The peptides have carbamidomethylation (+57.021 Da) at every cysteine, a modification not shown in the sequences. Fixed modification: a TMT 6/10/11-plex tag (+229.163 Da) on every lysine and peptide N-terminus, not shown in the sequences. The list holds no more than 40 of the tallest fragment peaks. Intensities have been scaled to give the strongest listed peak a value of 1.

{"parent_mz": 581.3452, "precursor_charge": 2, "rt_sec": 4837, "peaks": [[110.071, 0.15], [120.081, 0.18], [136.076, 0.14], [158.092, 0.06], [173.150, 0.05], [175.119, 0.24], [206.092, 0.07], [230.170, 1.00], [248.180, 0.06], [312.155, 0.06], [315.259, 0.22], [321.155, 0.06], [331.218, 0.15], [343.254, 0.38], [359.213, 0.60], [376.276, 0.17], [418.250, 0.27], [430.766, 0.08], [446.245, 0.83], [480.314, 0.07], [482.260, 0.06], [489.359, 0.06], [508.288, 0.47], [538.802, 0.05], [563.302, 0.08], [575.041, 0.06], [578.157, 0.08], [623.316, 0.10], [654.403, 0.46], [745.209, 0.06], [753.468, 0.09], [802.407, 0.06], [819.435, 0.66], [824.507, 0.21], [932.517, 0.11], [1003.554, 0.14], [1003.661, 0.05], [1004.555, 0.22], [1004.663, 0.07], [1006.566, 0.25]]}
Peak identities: y(1) (175.119), y(4) (508.288), y(5) (623.316), y(7) (819.435), b(1) (343.254), b(4) (654.403), b(5) (753.468), b(6) (824.507), y(1)-NH3 (158.092), y(2)-NH3 (321.155), y(7)-NH3 (802.407), a(1) (315.259), int. PVD (312.155), int. PVDVA (482.260), immonium Y (136.076), intact tag (230.170)
Ranked matches: {"LPVDVAYR": "very strong"}
Molecular formula: C51[13C]4H89N12[15N]O14
Theoretical neutral mass: 1160.6756 Da
Mass error: +0.2 ppm
Bonds covered: 6 of 7
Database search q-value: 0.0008

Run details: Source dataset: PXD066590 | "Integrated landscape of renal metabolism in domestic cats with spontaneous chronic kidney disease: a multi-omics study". The sample comes from Felis catus. Recorded for this sample: material: kidney medulla. Protein digestion was performed with trypsin. Recorded on Orbitrap Fusion Lumos.